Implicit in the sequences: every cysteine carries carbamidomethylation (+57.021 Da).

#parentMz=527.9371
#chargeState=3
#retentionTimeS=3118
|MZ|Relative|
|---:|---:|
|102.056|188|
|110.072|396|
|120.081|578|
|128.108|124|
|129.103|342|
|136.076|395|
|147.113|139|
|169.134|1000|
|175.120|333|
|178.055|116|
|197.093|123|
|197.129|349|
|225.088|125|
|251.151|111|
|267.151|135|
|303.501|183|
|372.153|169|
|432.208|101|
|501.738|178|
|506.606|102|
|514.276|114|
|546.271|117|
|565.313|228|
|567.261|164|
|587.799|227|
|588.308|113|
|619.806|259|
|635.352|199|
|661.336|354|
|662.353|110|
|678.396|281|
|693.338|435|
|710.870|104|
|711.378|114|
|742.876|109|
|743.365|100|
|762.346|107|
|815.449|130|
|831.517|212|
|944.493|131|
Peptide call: PVFFM[Oxidation]EHLNLYR, almost certain, 99%
PTMs: oxidation on M5
Monoisotopic mass: 1580.7810 Da
Precursor error: +5.4 ppm
Share of listed intensity explained: 65%
Backbone bonds with an ion: 9 of 11
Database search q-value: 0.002
Measured neutral mass: 1580.789 Da
Order not shown by the fragments: N9-Y11
Matched peaks:
m/z 175.120: y1
m/z 565.313: y4
m/z 678.396: y5
m/z 815.449: y6
m/z 944.493: y7
m/z 546.271: y8++
m/z 619.806: y9++
m/z 693.338: y10++
m/z 742.876: y11++
m/z 197.129: b2
m/z 661.336: y10-CH4SO++
m/z 710.870: y11-CH4SO++
m/z 169.134: a2
m/z 506.606: precursor-CH4SO+++
m/z 251.151: HL internal
m/z 102.056: imm. E
m/z 110.072: imm. H
m/z 120.081: imm. F
m/z 136.076: imm. Y
m/z 711.378: y11-CH4SO++ isotope

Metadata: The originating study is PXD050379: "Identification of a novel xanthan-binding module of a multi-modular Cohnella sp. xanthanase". Source organism: Cohnella sp. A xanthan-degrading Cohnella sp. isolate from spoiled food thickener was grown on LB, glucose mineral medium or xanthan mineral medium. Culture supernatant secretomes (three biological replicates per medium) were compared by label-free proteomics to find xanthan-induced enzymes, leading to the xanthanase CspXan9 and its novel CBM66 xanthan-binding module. The sample: strain: 56 VKM B-36720; genome: JAZDQE000000000; material: culture supernatant (secretome); extract: in-gel tryptic digest. Protease for the digest: trypsin. Acquisition: HCD on Q Exactive HF.